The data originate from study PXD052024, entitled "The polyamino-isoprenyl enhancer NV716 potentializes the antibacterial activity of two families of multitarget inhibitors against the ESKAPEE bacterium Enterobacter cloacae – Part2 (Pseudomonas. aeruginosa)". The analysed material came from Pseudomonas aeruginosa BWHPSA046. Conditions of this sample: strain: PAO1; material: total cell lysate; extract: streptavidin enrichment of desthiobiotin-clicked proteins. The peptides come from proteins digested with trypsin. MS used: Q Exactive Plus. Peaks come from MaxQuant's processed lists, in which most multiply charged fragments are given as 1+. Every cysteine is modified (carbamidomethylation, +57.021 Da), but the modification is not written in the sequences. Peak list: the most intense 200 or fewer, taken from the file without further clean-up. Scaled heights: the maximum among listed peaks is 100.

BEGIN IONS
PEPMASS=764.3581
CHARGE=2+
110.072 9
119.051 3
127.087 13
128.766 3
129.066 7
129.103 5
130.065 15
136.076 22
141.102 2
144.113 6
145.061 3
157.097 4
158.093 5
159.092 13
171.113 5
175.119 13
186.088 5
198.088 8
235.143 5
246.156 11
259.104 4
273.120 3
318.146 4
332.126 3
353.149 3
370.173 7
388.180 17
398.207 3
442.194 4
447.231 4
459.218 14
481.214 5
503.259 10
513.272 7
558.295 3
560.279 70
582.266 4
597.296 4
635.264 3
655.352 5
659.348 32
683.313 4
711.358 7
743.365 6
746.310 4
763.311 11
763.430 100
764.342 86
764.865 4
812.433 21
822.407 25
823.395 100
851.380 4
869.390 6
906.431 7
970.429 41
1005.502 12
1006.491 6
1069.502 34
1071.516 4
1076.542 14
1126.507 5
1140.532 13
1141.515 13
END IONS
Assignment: DTK(+43.01)AVM(+15.99)PESTYAR (highly likely, 85%)
Formula: C63H102N18O24S | Theoretical neutral mass: 1526.7035 Da | Mass error: -1.2 ppm | Share of listed intensity explained: 37% | Bonds covered: 7 of 12 | Measured neutral mass: 1526.702 Da | Order not shown by the fragments: D1-K3, P7-E8, S9-Y11
Peaks accounted for:
y7 823.40
y8 970.43
y9 1069.50
Y immonium 136.08
b3 388.18
y10-CH4SO 1076.54
b4 459.22
y1 175.12
y10 1140.53
y9-CH4SO 1005.50
y2 246.16
y8-CH4SO 906.43
b3-H2O 370.17
y1-NH3 158.09
int. AV 171.11
y5 597.30
b4-NH3 442.19
int. AVM(+15.99) 318.15
b5 558.30